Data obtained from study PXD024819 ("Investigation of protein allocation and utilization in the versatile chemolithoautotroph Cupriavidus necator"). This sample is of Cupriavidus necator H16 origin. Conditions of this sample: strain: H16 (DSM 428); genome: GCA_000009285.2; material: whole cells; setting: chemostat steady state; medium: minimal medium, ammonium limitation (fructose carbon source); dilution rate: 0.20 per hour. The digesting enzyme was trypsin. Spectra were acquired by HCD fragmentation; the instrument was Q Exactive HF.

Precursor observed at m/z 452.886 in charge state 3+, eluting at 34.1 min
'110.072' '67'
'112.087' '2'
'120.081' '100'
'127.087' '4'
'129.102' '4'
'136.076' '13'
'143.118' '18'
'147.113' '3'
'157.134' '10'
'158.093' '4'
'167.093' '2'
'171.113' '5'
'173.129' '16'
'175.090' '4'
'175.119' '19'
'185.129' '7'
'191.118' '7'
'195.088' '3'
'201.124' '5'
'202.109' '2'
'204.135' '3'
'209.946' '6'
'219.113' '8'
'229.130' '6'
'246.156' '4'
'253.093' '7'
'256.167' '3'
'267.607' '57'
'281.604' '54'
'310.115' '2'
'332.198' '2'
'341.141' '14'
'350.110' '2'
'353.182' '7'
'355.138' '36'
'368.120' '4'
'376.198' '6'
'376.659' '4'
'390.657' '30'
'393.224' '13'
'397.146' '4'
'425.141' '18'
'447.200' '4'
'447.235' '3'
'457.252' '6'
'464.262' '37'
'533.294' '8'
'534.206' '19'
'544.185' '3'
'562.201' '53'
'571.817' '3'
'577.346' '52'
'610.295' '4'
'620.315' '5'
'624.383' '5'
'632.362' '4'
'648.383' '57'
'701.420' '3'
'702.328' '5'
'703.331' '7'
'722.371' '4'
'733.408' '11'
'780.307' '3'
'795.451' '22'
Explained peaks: y1 (175.119), y2 (246.156), y3 (393.224), y4 (464.262), y5 (577.346), y6 (648.383), y7 (795.451), y11++ (610.295), b2 (253.093), b3 (368.120), b4 (425.141), b5 (562.201), b5++ (281.604), b6++ (355.138), b7 (780.307), b7++ (390.657), b8++ (447.200), y1-NH3 (158.093), y2-NH3 (229.130), y3-NH3 (376.198), y4-NH3 (447.235), b3-H2O (350.110), b5-H2O (544.185), a4 (397.146), a5 (534.206), internal AL-CO (157.134), internal GH-CO (167.093), internal AL (185.129), internal FA-CO (191.118), internal GH (195.088), internal FA (219.113), internal ALA (256.167), internal DGH (310.115), internal FAL (332.198), imm(H) (110.072), imm(R-NH3) (112.087), imm(F) (120.081)
Possible identities: {"HDDGHFALAFAR": "very strong, 99%"}
Formula: C61H85N19O17 | Calculated mass: 1355.6371 Da | Explained intensity: 75% | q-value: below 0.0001 | Protein's organism: Cupriavidus necator | Precursor neutral mass: 1355.636 Da | Residues whose order the peaks leave open: none